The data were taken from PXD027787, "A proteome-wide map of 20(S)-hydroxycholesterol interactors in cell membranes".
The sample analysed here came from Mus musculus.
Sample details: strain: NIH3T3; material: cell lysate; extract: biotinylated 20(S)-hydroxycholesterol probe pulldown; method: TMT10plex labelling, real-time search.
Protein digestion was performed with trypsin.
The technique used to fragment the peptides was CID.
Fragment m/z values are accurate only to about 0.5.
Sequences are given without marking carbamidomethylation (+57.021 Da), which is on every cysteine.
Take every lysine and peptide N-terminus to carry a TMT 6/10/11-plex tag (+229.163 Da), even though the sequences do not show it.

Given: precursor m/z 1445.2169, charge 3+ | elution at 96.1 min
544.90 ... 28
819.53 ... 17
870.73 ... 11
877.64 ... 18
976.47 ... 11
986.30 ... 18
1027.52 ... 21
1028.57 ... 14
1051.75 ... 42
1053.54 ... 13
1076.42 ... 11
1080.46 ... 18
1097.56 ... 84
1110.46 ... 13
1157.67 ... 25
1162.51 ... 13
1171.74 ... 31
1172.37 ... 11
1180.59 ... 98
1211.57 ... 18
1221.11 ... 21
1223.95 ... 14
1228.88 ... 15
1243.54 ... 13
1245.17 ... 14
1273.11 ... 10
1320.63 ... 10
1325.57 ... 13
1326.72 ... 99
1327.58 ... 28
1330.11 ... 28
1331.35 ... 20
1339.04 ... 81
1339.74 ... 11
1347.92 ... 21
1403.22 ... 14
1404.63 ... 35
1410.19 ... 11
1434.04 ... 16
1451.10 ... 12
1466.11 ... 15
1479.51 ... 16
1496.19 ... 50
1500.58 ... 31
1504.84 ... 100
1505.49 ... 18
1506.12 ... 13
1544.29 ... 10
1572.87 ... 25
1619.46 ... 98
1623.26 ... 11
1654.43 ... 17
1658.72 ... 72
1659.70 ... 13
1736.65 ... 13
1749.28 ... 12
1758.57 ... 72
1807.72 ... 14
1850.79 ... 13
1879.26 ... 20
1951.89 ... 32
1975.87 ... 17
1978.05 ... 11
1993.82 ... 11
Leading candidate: WQCDYDNDCGDNSDEESCTPRPCSESEFSCANGR
Assignment confidence: fairly confident
Could also be: none found
Formula: C167[13C]4H250N51[15N]O71S5
Calculated mass: 4332.6259 Da
Mass error: +0.7 ppm
Explained intensity: 55%
Backbone bonds with an ion: 14 of 33
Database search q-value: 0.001
Organism: Mus musculus
Neutral mass: 4332.629 Da
Order taken from the database: W1-D4, Y5-D6, C9-D11, N12-D14, S17-T19, S24-E25, S26-S29, C30-R34
Peak labels:
- 819.53: b4
- 877.64: y15++
- 1027.52: y9
- 1028.57: y9 M+1
- 1051.75: y18++
- 1097.56: b6
- 1171.74: y20-H2O++
- 1180.59: y20++
- 1211.57: b7
- 1243.54: y11
- 1326.72: b8
- 1327.58: b8 M+1
- 1339.74: b20++
- 1466.11: b22++
- 1500.58: y13
- 1504.84: y26++
- 1619.46: y28++
- 1654.43: b25++
- 1658.72: b11
- 1659.70: b11 M+1
- 1749.28: y30-H2O++
- 1758.57: y30++
- 1879.26: b29++